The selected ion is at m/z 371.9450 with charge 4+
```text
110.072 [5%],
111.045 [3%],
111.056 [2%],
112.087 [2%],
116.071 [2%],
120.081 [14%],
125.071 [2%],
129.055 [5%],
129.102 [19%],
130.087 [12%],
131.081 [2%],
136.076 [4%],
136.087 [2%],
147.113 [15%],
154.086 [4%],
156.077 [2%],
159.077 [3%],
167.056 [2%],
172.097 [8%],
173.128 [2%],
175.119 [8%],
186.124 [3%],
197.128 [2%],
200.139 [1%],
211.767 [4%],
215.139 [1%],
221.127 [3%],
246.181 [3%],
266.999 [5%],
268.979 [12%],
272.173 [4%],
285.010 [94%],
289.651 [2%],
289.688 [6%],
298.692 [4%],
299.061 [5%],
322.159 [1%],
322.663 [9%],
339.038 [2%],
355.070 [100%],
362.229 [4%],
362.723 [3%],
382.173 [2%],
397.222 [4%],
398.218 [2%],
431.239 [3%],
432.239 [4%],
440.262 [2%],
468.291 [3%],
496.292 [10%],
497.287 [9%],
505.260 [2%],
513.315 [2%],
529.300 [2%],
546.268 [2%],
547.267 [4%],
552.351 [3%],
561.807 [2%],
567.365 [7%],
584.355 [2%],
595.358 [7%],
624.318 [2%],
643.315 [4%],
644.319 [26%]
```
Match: TFNLEKQNHTPR
How sure: 0.90
Molecular formula: C64H101N21O20 | Calculated monoisotopic mass: 1483.7532 Da | Error: -1.5 ppm | Explained intensity: 8% | Bond coverage: 5 of 11 | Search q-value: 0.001 | Species: Homo sapiens | Precursor neutral mass: 1483.751 Da
Peak labels:
| m/z | ion |
|---|---|
| 110.07 | immonium H |
| 112.09 | immonium R-17 |
| 120.08 | immonium F |
| 175.12 | y1 |
| 221.13 | a2 |
| 272.17 | y2 |
| 505.26 | y8^2 |
| 561.81 | y9^2 |
| 624.32 | y5 |

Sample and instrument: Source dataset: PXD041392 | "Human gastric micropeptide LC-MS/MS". The sample was obtained from Homo sapiens. Recorded for this sample: extract: 3-10 kDa ultrafiltration fraction. Protease: trypsin. MS used: Orbitrap Fusion Lumos.